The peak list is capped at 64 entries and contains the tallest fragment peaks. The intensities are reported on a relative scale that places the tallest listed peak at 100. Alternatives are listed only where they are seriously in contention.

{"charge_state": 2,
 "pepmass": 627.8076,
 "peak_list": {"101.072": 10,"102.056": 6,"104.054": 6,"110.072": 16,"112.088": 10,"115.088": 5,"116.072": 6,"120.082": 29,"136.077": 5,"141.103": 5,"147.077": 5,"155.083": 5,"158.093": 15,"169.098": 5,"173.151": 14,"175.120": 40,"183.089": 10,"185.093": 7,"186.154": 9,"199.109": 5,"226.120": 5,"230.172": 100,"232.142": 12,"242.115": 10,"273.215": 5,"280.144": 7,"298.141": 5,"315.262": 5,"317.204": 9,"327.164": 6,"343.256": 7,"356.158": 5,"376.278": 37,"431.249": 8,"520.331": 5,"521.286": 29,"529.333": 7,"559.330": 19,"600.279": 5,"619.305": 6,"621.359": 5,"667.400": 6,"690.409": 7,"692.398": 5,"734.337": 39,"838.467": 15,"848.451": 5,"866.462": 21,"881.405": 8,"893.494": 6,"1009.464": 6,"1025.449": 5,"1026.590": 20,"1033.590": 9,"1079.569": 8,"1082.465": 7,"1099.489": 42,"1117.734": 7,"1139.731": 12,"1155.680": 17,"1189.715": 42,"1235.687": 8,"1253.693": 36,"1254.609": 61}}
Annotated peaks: y1 +R (175.120); y4 +FQA (521.286); b1 +[TMT6plex]-S (317.204); b2 +N (431.249); b4 +MG (619.305); b5 +D (734.337); b6 +F (881.405); b7 +Q (1009.464); y1-NH3 (158.093); precursor (1254.609); immonium Q (101.072); immonium M (104.054); immonium R-NH3 (112.088); immonium F (120.082); whole tag (230.172)
Assignment: [TMT6plex]-SNMGDFQAR (99%)
PTMs: a TMT 6/10/11-plex tag on the N-terminus; Chemical formula: C49[13C]4H84N15[15N]O17S; Theoretical neutral mass: 1253.6026 Da; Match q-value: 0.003; Protein's organism: Cupriavidus necator; Observed mass: 1253.601 Da; Specificity: one end was not made by the enzyme; Stretches of unproven order: M3-G4

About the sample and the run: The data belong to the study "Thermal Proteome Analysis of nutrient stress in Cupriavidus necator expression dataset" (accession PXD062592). Species sampled: Cupriavidus necator H16. Sample conditions: strain: H16; material: cells. The peptides come from proteins digested with trypsin. Acquired on Q Exactive. The software merged each recognised isotope cluster into one peak at charge 1.